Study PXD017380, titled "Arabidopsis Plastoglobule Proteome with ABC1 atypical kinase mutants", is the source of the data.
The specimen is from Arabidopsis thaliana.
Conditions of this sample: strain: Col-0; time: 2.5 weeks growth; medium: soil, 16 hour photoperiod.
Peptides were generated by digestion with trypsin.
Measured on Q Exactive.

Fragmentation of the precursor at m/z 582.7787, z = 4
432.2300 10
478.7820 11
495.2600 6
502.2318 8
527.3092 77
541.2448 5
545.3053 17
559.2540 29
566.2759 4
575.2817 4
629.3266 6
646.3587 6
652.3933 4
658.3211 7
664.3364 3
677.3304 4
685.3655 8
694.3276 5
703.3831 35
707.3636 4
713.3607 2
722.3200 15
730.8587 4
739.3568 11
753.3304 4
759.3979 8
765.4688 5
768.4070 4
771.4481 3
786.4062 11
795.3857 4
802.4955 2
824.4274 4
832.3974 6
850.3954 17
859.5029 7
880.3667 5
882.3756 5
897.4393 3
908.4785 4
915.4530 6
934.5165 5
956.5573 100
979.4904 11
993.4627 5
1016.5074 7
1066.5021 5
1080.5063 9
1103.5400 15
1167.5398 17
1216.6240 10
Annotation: 545.3053 y4, 646.3587 y5, 703.3831 y6, 850.3954 y7, 1080.5063 y9, 1167.5398 y10, 502.2318 b5, 559.2540 b6, 722.3200 b7, 629.3266 y5-NH3, 685.3655 y6-H2O, 832.3974 y7-H2O, 915.4530 y8-CH4SO, 1016.5074 y9-CH4SO, 1103.5400 y10-CH4SO, 1216.6240 y11-CH4SO, 730.8587 y13-H2O++, 795.3857 y14-NH3++, 495.2600 b6-CH4SO, 541.2448 b6-H2O, 658.3211 b7-CH4SO, 694.3276 a7, 575.2817 int(PSAVGY)
Shortlist:
  M(ox)PSAVGYQPTLSTEM(ox)GTLQER: 90%
PTMs: oxidation on M1 and oxidation on M15; Molecular formula: C97H158N26O36S2; Calculated mass: 2327.0773 Da; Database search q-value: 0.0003; Source protein: ATP synthase subunit beta, chloroplastic (atpB, P19366); Protein positions: 292-312; Organism: Arabidopsis thaliana; Neutral mass: 2327.086 Da